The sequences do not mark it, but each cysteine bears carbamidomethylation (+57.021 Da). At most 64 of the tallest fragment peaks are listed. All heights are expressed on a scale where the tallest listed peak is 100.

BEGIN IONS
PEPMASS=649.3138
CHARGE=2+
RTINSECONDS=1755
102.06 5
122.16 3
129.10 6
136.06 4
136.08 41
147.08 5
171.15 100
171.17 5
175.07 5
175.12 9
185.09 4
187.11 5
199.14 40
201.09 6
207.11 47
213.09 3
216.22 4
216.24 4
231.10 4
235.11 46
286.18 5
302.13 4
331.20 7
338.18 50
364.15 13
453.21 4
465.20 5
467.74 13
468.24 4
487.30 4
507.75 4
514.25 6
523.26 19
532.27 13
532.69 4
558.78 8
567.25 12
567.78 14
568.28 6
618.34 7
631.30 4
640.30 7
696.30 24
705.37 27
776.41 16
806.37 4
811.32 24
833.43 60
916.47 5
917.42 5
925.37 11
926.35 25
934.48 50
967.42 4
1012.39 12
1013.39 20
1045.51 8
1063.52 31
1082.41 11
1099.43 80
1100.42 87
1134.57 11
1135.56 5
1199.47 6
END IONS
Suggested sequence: YAETGASMRPSK (confident)
Modifications: none
Molecular formula: C54H88N16O19S
Error: -0.1 ppm
Matched intensity: 48%
Bonds covered: 9 of 11
Protein match: 2-dehydro-3-deoxygluconokinase (PBR_1316, D8DWR0)
Measured neutral mass: 1296.613 Da
Specificity: one end was not made by the enzyme
Order not fixed by the main ion series: P10-K12
Explained peaks: 331.20 y(3)+ +PSK, 487.30 y(4)+ +R, 618.34 y(5)+ +M, 705.37 y(6)+ +S, 776.41 y(7)+ +A, 833.43 y(8)+ +G, 934.48 y(9)+ +T, 467.74 y(9)++, 1063.52 y(10)+ +E, 532.27 y(10)++, 1134.57 y(11)+ +A, 567.78 y(11)++, 235.11 b(2)+ +YA, 364.15 b(3)+ +E, 465.20 b(4)+ +T, 811.32 b(8)+, 967.42 b(9)+ +R, 129.10 y(1)-H2O+, 916.47 y(9)-H2O+, 1045.51 y(10)-H2O+, 523.26 y(10)-H2O++, 558.78 y(11)-H2O++, 567.25 b(11)-H2O++, 207.11 a(2)+, 640.30 parent-H2O++, 185.09 int(PS), 201.09 int(AE), 213.09 int(ET-H2O), 231.10 int(ET), 302.13 int(AET), 102.06 imm. E, 136.08 imm. Y

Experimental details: The biological source of the sample is Segatella baroniae B14. Recorded for this sample: strain: B14; material: cells; medium: M2-B. Digested with trypsin. Instrument: Q Exactive HF; fragmentation: HCD.